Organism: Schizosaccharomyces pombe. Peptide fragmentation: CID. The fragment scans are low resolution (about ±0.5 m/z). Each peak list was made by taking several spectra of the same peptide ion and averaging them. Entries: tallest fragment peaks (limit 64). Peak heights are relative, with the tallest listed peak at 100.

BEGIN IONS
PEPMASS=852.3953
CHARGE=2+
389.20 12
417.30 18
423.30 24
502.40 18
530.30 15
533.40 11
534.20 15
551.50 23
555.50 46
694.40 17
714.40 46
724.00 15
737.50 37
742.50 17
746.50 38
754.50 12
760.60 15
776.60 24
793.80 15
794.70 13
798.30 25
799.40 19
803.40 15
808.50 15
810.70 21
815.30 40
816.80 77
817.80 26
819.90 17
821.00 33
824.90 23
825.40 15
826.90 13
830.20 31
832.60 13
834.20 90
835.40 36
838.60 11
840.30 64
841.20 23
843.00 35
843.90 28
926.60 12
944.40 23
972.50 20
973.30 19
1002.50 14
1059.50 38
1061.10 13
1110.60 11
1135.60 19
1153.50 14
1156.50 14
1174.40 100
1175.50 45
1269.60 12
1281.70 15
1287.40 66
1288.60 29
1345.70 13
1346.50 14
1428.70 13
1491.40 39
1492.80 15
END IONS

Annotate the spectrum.
423.30  y3
714.40  y5
815.30  y6
944.40  y7
1059.50  y8
1174.40  y9
1287.40  y10
1491.40  y12
746.50  y12^2+
417.30  b4
530.30  b5
1153.50  b10
1281.70  b11
1428.70  b12
534.20  y4-NH3
798.30  y6-NH3
1156.50  y9-H2O
1269.60  y10-H2O
742.50  b7-H2O
972.50  b9-H2O
1135.60  b10-H2O
389.20  a4
502.40  a5
843.00  p-H2O^2+
1175.50  y9 M+1
1288.60  y10 M+1

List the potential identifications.
#1 VIGFIDDETYQM[Oxidation]EK | confident, 99%

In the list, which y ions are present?
y3, y5, y6, y7, y8, y9, y10 and y12.

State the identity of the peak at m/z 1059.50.
Peak m/z 1059.50 -> y8: the last 8 residues (DETYQMEK), charge 1+.

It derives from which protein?
ATP-dependent DNA helicase pfh1 (pfh1, Q9UUA2), residues 614 to 627.